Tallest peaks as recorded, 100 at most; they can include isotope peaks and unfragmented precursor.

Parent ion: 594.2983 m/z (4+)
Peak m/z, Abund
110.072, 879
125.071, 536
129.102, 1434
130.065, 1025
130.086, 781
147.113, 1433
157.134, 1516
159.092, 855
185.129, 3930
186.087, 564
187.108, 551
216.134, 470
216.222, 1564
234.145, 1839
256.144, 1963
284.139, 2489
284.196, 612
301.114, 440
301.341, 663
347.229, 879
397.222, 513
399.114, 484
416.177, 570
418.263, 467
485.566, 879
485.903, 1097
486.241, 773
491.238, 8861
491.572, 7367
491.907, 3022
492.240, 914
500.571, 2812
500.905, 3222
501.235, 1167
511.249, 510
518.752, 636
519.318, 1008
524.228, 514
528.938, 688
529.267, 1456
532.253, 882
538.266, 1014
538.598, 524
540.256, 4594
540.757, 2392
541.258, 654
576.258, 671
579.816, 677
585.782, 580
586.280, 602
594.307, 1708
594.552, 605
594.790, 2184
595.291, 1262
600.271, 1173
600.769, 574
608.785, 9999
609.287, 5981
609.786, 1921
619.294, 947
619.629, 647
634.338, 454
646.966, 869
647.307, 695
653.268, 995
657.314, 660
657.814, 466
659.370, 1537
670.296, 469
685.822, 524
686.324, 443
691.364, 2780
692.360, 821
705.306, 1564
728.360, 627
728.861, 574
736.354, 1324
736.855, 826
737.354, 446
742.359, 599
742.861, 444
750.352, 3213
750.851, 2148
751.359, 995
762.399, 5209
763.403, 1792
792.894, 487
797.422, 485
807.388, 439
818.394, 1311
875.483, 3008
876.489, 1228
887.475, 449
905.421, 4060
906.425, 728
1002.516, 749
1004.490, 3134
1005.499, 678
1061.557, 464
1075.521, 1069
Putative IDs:
1. RYTCEQAARHPWIAGDTALSK, probability 0.99
Elemental formula: C103H160N32O31S | Share of listed intensity explained: 56% | Bond coverage: 15 of 20 | Organism: Mus musculus | Residues whose order the peaks leave open: R1-C4, A7-R9
Peak identities: y1 147.11 | y2 234.15 | y3 347.23 | y4 418.26 | y5 519.32 | y6 634.34 | y7 691.36 | y8 762.40 | y9 875.48 | y10 1061.56 | y11^2+ 579.82 | y15^2+ 797.42 | b4 524.23 | b5 653.27 | b9^2+ 540.26 | b10^2+ 608.79 | b11^2+ 657.31 | b12^2+ 750.35 | b12^3+ 500.57 | b13^3+ 538.27 | b16^3+ 619.29 | y1-H2O 129.10 | y1-NH3 130.09 | y2-H2O 216.13 | b10-NH3^2+ 600.27 | int. IA-CO 157.13 | int. IA 185.13 | int. PW-CO 256.14 | int. PW 284.14 | int. PWI 397.22 | imm. H 110.07 | imm. W 159.09 | b12^3+ M+1 500.91 | b12^3+ M+2 501.24 | b13^3+ M+1 538.60 | b9^2+ M+1 540.76 | b9^2+ M+2 541.26 | b10-NH3^2+ M+1 600.77 | b10^2+ M+1 609.29 | b10^2+ M+2 609.79 | b16^3+ M+1 619.63 | b11^2+ M+1 657.81 | b12^2+ M+1 750.85 | b12^2+ M+2 751.36 | y8 M+1 763.40 | y9 M+1 876.49

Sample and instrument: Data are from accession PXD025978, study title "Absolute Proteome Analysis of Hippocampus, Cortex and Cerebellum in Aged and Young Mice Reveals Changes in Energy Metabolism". The sample was sourced from Mus musculus. The digesting enzyme was trypsin. The peptide ions were fragmented by HCD; the mass spectrometer was Q Exactive HF.